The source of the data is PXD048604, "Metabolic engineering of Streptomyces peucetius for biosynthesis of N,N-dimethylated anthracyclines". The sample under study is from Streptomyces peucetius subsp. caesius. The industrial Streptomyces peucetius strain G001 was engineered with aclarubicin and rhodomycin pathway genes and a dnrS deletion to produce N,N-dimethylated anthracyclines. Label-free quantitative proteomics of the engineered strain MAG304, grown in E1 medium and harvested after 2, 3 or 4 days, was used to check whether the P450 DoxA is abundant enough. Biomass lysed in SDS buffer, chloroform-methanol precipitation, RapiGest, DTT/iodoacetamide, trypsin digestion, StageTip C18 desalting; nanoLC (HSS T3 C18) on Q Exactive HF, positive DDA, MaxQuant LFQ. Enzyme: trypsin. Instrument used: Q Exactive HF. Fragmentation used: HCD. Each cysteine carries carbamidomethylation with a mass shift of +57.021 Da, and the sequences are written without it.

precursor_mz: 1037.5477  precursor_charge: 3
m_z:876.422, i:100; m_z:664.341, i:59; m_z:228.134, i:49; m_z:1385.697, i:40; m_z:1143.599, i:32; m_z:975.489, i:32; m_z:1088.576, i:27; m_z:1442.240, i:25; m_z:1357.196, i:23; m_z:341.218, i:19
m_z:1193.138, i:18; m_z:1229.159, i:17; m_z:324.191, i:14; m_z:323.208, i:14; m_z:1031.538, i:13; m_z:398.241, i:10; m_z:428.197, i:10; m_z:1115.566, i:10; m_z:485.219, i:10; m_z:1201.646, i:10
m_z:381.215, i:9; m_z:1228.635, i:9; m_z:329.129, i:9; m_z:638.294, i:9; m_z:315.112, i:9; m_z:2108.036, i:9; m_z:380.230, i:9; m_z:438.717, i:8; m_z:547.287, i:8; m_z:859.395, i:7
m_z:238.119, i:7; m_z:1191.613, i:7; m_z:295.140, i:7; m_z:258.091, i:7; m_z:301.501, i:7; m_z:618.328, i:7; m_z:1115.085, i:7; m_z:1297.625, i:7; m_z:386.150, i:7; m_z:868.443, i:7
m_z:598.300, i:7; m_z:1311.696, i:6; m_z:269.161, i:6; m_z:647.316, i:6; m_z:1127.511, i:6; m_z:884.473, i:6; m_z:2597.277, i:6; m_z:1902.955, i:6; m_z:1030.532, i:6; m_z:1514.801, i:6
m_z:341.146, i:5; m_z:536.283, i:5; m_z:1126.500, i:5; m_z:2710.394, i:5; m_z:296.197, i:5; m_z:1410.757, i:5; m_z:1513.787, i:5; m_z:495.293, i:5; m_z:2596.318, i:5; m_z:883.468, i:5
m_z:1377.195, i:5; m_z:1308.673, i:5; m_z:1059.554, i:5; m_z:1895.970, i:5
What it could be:
  QVLGPCAVGGLRPEYGPGTLLVPDQFVDR | firm, 99%
Mods: only the fixed ones | Molecular formula: C139H220N38O41S | Calculated monoisotopic mass: 3109.6019 Da | Precursor error: +6.2 ppm | Order not fixed by the main ion series: Q1-V2, G10-R12, P13-Y15, G16-T19, P23-D24, F26-R29
Ions assigned: y7 (876.422) | y5 (664.341) | b2 (228.134) | y26^2+ (1385.697) | y21^2+ (1143.599) | y8 (975.489) | y9 (1088.576) | y27^2+ (1442.240) | y25^2+ (1357.196) | b3 (341.218) | y22^2+ (1193.138) | b3-NH3 (324.191) | b3-H2O (323.208) | precursor-H2O^3+ (1031.538) | b4 (398.241) | internal-LGPC (428.197) | internal-PCAVG (485.219) | y10 (1201.646) | b4-NH3 (381.215) | y23^2+ (1228.635) | internal-PCA (329.129) | b6-NH3 (638.294) | internal-GPC (315.112) | b4-H2O (380.230) | y7^2+ (438.717) | y7-NH3 (859.395) | b12-NH3 (1191.613) | internal-PC (258.091) | y20^2+ (1115.085) | internal-GPCA (386.150) | y5-NH3 (647.316) | y17 (1902.955) | y14 isotope (1514.801) | internal-PDQ (341.146) | y4 (536.283) | y14 (1513.787) | b5 (495.293) | y26-NH3^2+ (1377.195) | y24^2+ (1308.673) | b21-H2O^2+ (1059.554)